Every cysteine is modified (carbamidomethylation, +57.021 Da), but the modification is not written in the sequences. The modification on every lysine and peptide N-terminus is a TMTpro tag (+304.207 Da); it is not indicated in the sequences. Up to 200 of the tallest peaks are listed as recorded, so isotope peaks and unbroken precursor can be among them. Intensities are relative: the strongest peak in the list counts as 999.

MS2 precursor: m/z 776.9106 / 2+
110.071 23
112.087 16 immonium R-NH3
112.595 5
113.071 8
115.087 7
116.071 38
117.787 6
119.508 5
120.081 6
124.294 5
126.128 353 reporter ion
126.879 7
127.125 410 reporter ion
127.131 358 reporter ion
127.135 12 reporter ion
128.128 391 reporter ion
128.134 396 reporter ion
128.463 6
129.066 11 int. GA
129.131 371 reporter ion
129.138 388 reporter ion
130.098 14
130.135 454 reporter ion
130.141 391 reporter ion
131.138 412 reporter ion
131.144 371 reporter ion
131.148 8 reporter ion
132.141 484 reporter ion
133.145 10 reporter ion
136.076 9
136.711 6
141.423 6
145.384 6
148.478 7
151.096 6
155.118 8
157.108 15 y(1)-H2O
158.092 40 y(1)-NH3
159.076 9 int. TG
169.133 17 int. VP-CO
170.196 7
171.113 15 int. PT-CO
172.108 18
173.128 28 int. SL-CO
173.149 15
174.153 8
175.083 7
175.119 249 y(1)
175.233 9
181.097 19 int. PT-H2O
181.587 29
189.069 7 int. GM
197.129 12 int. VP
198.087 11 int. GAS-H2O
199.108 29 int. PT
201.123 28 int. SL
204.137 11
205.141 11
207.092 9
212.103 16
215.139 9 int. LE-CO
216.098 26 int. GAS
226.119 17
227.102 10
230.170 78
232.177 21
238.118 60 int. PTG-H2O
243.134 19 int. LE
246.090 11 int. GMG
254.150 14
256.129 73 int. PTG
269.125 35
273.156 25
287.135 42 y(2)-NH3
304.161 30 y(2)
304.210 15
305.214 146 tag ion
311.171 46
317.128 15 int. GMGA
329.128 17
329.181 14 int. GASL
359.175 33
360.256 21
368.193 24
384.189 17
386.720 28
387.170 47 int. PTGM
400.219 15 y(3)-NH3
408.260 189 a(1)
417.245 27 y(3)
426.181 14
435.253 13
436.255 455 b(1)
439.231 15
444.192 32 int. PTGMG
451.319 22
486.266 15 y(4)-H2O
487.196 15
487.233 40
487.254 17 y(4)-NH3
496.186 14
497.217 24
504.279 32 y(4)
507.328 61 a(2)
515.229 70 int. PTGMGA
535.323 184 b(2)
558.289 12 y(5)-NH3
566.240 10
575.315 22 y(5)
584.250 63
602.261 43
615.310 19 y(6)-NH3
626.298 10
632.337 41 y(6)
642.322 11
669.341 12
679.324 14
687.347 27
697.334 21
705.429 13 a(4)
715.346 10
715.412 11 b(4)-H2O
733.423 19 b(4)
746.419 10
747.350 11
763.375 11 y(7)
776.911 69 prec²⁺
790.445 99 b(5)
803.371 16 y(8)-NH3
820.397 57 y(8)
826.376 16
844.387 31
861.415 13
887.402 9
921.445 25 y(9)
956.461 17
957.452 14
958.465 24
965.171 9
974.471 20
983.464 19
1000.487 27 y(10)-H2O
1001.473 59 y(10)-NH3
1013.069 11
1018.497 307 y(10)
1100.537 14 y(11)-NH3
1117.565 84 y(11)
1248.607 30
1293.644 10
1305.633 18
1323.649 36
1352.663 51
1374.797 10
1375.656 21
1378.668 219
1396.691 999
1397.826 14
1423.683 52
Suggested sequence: MVPTGMGASLER
Confidence: very high
Close rivals: none close
Formula: C59[13C]7H114N16[15N]2O20S2
Calculated monoisotopic mass: 1551.8074 Da
Precursor mass error: -0.5 ppm
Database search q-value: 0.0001
Observed mass: 1551.807 Da
Stretches of unproven order: none

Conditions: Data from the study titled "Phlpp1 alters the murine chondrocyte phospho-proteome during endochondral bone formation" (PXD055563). Source species: Mus musculus. Experimental condition: material: chondrocytes; extract: total protein (unenriched); fraction: 08. Digestion of the proteins employed trypsin. Instrument for these spectra: Orbitrap Fusion Lumos.